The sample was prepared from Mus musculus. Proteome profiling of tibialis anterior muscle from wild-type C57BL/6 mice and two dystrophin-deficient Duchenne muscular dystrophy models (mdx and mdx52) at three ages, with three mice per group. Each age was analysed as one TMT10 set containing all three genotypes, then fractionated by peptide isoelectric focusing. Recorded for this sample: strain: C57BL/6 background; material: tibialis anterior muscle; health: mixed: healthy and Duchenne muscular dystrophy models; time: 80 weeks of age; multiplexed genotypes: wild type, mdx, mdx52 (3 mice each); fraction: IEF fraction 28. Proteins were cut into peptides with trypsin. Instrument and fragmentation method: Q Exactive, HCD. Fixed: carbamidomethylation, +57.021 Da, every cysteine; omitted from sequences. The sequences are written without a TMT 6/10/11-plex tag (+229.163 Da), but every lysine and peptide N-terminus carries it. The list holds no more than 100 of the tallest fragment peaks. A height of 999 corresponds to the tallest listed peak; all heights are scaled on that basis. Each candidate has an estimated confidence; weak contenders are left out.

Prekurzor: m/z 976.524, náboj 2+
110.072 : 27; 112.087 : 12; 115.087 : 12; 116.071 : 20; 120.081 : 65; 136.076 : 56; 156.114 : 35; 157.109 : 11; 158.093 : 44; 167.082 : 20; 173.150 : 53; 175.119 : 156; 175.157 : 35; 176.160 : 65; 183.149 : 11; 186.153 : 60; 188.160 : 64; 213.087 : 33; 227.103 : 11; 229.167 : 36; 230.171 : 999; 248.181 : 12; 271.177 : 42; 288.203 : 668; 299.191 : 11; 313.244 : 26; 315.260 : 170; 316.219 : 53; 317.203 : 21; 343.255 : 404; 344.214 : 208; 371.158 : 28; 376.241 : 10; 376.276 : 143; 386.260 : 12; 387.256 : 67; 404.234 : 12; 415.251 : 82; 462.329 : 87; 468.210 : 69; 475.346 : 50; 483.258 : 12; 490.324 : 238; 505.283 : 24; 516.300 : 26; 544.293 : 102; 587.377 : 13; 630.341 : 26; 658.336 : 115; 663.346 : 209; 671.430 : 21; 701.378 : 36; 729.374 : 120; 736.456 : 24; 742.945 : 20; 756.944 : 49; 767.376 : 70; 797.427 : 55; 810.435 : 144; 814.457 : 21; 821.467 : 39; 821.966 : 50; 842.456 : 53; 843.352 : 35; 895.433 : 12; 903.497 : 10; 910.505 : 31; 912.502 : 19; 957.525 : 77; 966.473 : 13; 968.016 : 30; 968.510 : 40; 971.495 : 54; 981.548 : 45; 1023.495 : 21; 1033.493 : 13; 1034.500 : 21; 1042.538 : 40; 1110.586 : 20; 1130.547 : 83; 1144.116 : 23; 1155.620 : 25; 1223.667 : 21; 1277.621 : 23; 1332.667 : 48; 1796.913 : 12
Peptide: NAENAIEALKEYE
Estimated confidence: confident
Formula: C80[13C]8H140N18[15N]2O29 | Share of listed intensity explained: 40% | Bonds covered: 11 of 12 | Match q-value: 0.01 | Measured neutral mass: 1951.033 Da | Peptide ends: one end was not made by the enzyme | Residues whose order the peaks leave open: Y12-E13
Annotated peaks: 230.17 intact tag | 344.21 b1 | 729.37 b5 | 658.34 b4 | 544.29 b3 | 415.25 b2 | 387.26 a2 | 136.08 imm Y | 797.43 y4 | 971.50 b7 | 842.46 b6 | 316.22 a1 | 821.97 b11 2+ isotope | 756.94 b10 2+ | 981.55 y6 | 968.51 parent-NH3 2+ isotope | 1042.54 b8 | 821.47 b11 2+ | 701.38 a5 | 910.51 y5 | 968.02 parent-NH3 2+ | 630.34 a4 | 516.30 a3 | 1155.62 b9 | 1223.67 y8 | 671.43 int. EALK | 1110.59 y7